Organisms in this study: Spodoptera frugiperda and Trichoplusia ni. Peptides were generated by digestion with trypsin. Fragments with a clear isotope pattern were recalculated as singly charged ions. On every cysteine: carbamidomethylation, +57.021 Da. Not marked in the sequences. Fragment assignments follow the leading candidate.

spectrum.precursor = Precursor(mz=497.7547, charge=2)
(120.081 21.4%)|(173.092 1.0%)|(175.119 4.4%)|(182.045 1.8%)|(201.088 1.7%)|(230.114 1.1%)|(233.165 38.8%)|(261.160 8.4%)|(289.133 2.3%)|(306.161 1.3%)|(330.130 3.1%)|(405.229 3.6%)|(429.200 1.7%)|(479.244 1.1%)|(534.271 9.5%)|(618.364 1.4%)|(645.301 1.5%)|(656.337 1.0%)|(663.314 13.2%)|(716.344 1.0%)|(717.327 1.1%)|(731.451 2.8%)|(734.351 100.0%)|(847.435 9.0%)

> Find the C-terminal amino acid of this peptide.
Arginine, written R.

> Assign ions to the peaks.
175.12 (y1), 306.16 (y2), 405.23 (y3), 534.27 (y4), 663.31 (y5), 734.35 (y6), 847.44 (y7), 261.16 (b2), 289.13 (y2-NH3), 645.30 (y5-H2O), 716.34 (y6-H2O), 717.33 (y6-NH3), 233.17 (a2), 173.09 (internal-AE-CO), 201.09 (internal-AE), 330.13 (internal-AEE), 429.20 (internal-AEEV), 120.08 (F immonium)

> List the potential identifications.
FIAEEVMR
Confidence: secure

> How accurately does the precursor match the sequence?
Referenced to the computed m/z of 497.7550, the error is -0.5 ppm.

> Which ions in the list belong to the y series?
y1, y2, y3, y4, y5, y6 and y7.

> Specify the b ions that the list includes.
b2.

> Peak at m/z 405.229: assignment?
The identity of the m/z 405.229 peak is y3: the last 3 residues (VMR), charge 1+.